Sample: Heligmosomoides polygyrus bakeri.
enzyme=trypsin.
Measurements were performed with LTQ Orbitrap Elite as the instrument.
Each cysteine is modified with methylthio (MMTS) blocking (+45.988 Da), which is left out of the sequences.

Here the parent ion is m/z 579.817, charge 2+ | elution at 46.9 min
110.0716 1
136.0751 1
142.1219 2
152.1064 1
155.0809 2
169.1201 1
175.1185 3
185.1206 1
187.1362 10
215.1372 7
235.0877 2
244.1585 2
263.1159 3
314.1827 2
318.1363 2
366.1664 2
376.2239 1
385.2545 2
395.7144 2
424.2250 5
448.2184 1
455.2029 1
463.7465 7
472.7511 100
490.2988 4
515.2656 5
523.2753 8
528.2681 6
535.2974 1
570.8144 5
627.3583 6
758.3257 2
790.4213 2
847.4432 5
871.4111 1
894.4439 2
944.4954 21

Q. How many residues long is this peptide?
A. 10 residues in total.

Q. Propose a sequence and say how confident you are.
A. LTPGYHTTLR (prob. 0.99)

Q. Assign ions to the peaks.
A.
472.7511: y8++
944.4954: y8
523.2753: y9++
463.7465: y8-H2O++
215.1372: b2
627.3583: y5
570.8144: parent-H2O++
424.2250: y7++
847.4432: y7
490.2988: y4
175.1185: y1
395.7144: y6++
155.0809: PG internal
790.4213: y6
314.1827: y5++
136.0751: imm Y
455.2029: PGYH internal
110.0716: imm H

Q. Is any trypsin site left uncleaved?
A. Missed sites: 0.

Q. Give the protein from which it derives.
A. Sushi domain-containing protein (HPBE_LOCUS1025, A0A183F4D2), residues 23 to 32.

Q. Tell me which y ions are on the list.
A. y1, y4, y5, y6, y7, y8 and y9.